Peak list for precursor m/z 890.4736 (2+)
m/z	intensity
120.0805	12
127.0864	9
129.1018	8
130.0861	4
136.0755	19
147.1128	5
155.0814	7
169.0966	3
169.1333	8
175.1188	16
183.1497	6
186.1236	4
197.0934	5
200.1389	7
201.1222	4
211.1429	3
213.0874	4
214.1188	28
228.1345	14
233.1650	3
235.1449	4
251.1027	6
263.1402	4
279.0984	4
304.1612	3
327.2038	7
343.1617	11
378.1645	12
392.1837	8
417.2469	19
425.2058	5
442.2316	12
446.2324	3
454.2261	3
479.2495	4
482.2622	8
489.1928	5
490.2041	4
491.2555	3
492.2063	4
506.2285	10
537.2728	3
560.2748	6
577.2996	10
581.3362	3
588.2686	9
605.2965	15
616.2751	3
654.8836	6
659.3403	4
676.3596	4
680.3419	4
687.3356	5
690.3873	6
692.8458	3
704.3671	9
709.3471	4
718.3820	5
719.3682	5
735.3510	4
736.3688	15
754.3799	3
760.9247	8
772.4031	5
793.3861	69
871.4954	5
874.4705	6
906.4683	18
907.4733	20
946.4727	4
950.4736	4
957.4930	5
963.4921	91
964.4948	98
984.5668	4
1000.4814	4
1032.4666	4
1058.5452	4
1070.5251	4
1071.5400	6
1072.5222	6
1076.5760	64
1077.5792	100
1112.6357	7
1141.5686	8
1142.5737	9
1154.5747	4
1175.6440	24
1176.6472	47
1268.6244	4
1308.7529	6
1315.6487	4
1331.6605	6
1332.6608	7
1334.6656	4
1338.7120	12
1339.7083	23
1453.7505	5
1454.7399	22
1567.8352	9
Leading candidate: VNLDYVLGIGGFDLER
Certainty: very likely, 90%
Modifications: none
Chemical formula: C81H126N20O25
Mass error: +6.9 ppm
Matched intensity: 59%
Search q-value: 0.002
Source protein: CobW C-terminal domain-containing protein (KIW84_066388, A0A9D5A8J3)
Protein positions: 284-299
Species: Pisum sativum
Precursor neutral mass: 1778.933 Da
Ions assigned: 120.0805 = immonium F; 136.0755 = immonium Y; 175.1188 = y_1; 186.1236 = a_2; 197.0934 = b_2-NH3; 200.1389 = internal-NL-CO; 214.1188 = b_2; 228.1345 = internal-NL; 235.1449 = internal-YV-CO; 251.1027 = internal-DY-CO; 263.1402 = internal-YV; 279.0984 = internal-DY; 304.1612 = y_2; 327.2038 = b_3; 343.1617 = internal-NLD; 378.1645 = internal-DYV; 392.1837 = internal-LDY; 417.2469 = y_3; 425.2058 = b_4-NH3; 442.2316 = b_4; 491.2555 = internal-LDYV; 506.2285 = internal-NLDY; 577.2996 = a_5; 588.2686 = b_5-NH3; 605.2965 = b_5; 687.3356 = b_6-NH3; 704.3671 = b_6; 736.3688 = y_6; 793.3861 = y_7; 874.4705 = b_8; 906.4683 = y_8; 907.4733 = y_8 isotope; 946.4727 = y_9-NH3; 963.4921 = y_9; 964.4948 = y_9 isotope; 1076.5760 = y_10; 1175.6440 = y_11; 1338.7120 = y_12; 1453.7505 = y_13

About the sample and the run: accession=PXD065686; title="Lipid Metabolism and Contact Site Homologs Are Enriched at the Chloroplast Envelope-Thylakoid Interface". The sample derives from Lathyrus oleraceus. Recorded for this sample: material: chloroplast membrane fraction; extract: sucrose gradient membrane fraction, in-gel tryptic digest. The protease here was trypsin. Tandem mass spectra were obtained on Orbitrap Eclipse.